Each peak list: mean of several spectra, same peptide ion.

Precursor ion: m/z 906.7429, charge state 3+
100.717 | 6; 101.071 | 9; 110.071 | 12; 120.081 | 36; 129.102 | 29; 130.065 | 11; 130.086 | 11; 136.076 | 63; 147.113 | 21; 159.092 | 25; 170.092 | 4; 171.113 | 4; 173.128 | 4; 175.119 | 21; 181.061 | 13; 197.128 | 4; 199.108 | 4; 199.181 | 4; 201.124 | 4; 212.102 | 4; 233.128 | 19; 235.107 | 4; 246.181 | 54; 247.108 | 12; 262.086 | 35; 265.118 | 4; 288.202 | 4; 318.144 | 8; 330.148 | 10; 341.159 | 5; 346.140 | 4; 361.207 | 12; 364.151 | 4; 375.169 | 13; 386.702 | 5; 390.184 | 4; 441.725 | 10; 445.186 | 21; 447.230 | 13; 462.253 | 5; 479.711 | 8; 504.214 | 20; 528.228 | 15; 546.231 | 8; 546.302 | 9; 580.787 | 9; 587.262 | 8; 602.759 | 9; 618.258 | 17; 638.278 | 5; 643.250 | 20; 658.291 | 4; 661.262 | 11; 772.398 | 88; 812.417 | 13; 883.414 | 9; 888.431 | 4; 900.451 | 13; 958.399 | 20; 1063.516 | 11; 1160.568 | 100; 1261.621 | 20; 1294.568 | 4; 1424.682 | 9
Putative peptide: NM[+15.9949]LEN[+0.9840]PGWYTAYTPYQPEVSQGR, 99%
Modified residues: oxidation on M2 and deamidation on N5 | Elemental formula: C121H172N30O40S | Theoretical neutral mass: 2717.2068 Da | Backbone bonds with an ion: 12 of 22 | Protein's organism: Escherichia coli | Order not shown by the fragments: N1-M2, N5-A11, P17-E18, S20-G22
Interpreted peaks: 101.071 -> immonium Q, 136.076 -> immonium Y, 159.092 -> immonium W, 171.113 -> int TP-CO, 175.119 -> y1, 199.108 -> int TP, 235.107 -> int AY, 247.108 -> int YT-H2O, 262.086 -> b2, 265.118 -> int YT, 341.159 -> int PGW, 375.169 -> b3, 386.702 -> y7^2, 441.725 -> y8-H2O^2, 447.230 -> y4, 504.214 -> b4, 546.302 -> y5, 580.787 -> y10^2, 772.398 -> y7, 900.451 -> y8, 1063.516 -> y9, 1160.568 -> y10, 1261.621 -> y11, 1424.682 -> y12

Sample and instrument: Source species: Escherichia coli. Fragmentation was carried out by HCD.